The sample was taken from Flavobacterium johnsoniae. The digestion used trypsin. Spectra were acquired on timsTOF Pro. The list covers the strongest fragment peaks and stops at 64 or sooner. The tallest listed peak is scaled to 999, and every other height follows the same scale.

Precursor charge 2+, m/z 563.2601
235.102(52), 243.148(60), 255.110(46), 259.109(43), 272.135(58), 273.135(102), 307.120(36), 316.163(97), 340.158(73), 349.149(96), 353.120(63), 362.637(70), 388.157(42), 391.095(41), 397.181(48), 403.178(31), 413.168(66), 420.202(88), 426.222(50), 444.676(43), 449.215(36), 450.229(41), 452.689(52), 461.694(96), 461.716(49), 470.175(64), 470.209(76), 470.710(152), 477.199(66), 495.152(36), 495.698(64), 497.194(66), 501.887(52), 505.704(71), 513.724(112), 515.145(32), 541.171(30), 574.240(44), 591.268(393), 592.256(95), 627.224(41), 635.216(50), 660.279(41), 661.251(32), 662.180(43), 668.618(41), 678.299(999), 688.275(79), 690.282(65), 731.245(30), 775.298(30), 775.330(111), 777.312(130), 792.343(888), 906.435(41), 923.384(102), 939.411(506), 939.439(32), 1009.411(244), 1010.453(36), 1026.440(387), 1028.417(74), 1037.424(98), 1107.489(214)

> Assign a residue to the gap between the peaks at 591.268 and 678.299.
Peak-to-peak difference 87.031; matches serine (S), residue mass 87.032.

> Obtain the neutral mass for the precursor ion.
1124.506 Da, calculated as (m/z − 1.00728) × 2.

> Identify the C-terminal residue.
R = arginine.

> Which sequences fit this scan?
VSFNSGNMNR - almost certain

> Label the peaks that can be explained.
y2-NH3: 272.135
b3-H2O: 316.163
internal-SFN: 349.149
y7-NH3²⁺: 388.157
y3-NH3: 403.178
y3: 420.202
y8-NH3²⁺: 461.694
y8²⁺: 470.209
y9²⁺: 513.724
y5-NH3: 574.240
y5: 591.268
y6: 678.299
y7: 792.343
y8: 939.411
y9-NH3: 1009.411
y9: 1026.440

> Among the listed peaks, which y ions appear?
y3, y5, y6, y7, y8 and y9.

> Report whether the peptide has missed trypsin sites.
It has none.